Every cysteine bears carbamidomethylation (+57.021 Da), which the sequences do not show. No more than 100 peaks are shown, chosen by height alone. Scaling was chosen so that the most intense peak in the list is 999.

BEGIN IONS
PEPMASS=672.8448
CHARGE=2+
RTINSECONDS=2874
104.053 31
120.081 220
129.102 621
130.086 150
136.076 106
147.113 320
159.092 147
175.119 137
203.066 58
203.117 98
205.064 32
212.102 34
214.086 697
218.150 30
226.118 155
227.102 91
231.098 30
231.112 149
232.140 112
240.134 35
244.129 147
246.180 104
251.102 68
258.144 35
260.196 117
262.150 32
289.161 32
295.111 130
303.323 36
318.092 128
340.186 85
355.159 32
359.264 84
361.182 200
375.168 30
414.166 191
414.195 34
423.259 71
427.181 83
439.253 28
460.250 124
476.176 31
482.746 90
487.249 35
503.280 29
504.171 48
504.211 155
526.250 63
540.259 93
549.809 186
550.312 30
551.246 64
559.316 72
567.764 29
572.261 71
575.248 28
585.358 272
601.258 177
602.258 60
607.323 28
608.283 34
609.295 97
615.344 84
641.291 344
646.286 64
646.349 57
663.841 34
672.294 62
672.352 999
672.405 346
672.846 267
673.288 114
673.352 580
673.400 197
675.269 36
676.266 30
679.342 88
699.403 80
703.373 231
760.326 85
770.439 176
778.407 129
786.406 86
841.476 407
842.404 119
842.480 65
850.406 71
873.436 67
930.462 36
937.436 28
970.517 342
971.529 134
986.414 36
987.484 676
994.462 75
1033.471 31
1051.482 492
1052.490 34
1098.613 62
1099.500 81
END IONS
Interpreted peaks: y(1) +K (147.113); y(2) +V (246.180); y(3) +L (359.264); y(5) +PE (585.358); y(6) +N (699.403); y(7) +A (770.439); y(8) +A (841.476); y(9) +E (970.517); y(10) +K (1098.613); y(10)^2 (549.809); y(11)^2 +D (607.323); b(3) +MDK (375.168); b(4) +E (504.211); b(5) +A (575.248); b(6) +A (646.286); b(7) +N (760.326); b(9) +PE (986.414); b(10) +L (1099.500); y(1)-H2O (129.102); y(1)-NH3 (130.086); p-H2O^2 (663.841); p^2 (672.846); int. PEL (340.186); int. PELV (439.253); imm M (104.053); y(10)^2 iso1 (550.312); y(8) iso1 (842.480)
Ranked matches:
#1 MDKEAANPELVK (0.99)
Mods: none
Theoretical neutral mass: 1343.6755 Da
Share of listed intensity explained: 28%
Bonds covered: 10 of 11
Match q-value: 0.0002

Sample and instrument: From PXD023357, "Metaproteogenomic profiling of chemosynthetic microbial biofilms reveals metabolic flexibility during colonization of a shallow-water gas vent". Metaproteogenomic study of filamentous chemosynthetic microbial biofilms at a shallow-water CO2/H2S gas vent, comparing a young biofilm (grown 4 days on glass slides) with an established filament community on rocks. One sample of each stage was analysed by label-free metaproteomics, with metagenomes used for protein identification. Proteins were cut into peptides with trypsin.